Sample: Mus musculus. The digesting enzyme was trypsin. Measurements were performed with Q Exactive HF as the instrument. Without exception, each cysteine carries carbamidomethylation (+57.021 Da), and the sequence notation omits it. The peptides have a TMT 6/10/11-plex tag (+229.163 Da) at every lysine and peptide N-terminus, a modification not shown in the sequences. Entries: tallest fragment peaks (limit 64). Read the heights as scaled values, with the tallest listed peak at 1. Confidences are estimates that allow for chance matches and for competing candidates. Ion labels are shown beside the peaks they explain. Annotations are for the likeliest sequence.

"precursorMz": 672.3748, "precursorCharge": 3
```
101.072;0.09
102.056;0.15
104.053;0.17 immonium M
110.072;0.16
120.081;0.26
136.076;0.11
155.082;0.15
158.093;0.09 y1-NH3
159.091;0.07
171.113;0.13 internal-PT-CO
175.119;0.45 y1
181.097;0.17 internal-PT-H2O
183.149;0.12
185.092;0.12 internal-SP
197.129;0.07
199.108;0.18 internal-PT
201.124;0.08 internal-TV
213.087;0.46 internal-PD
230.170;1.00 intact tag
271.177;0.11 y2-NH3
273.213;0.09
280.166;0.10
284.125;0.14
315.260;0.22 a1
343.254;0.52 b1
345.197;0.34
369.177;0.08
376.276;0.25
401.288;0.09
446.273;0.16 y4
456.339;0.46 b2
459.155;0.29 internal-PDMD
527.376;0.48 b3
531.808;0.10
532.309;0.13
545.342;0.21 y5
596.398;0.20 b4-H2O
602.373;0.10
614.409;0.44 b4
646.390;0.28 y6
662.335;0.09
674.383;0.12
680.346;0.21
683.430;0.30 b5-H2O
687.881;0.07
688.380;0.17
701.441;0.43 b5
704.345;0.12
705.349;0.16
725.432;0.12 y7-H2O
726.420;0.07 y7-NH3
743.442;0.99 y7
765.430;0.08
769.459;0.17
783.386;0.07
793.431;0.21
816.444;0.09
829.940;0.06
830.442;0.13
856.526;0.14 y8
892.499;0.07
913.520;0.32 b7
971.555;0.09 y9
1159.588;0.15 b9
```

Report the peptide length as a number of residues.
Peptide length = 17 residues.

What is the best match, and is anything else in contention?
1. IIASSPDMDLPTVSALR, probability 99%

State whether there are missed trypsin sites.
Missed cleavages: none.